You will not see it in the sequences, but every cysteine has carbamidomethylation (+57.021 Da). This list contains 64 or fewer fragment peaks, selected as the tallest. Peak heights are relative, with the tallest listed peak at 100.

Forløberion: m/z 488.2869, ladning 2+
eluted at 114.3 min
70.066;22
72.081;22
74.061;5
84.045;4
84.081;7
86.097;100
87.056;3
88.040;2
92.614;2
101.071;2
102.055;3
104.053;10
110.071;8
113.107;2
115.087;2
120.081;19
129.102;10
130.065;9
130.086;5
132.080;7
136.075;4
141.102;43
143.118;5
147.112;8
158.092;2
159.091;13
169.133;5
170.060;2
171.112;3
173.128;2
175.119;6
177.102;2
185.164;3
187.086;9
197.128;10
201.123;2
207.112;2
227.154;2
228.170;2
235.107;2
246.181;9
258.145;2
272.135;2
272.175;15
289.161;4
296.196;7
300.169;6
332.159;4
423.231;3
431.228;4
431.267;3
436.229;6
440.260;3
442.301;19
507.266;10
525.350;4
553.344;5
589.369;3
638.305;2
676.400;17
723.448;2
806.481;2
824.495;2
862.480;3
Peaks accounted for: y(1) at 147.11 | y(2) at 246.18 | y(4) at 442.30 | y(5) at 589.37 | y(6) at 676.40 | y(7) at 862.48 | b(2) at 300.17 | y(1)-H2O at 129.10 | y(1)-NH3 at 130.09 | y(2)-H2O at 228.17 | y(7)-NH3^2+ at 423.23 | a(2) at 272.18 | int(PV-CO) at 169.13 | int(PV) at 197.13 | int(SF-CO) at 207.11 | int(SF) at 235.11 | int(PVV) at 296.20 | int(SFP) at 332.16 | int(SFPV) at 431.23 | imm P at 70.07 | imm V at 72.08 | imm K-NH3 at 84.08 | imm L/I at 86.10 | imm F at 120.08 | imm W at 159.09
Likeliest peptide: LWSFPVVK
ID confidence: 99%
Runners-up: n/a
PTMs: none
Molecular formula: C50H74N10O10
Monoisotopic mass: 974.5589 Da
Intensity explained: 63%
Backbone bonds with an ion: 6 of 7
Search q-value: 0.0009
Species: Sparus aurata
Measured neutral mass: 974.559 Da
Residues whose order the peaks leave open: P5-V6

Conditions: The sample was prepared from Sparus aurata. The sample: material: skin mucus; treatment: repeated net-handling. The proteins had been digested by trypsin. The instrument in this experiment was Q Exactive.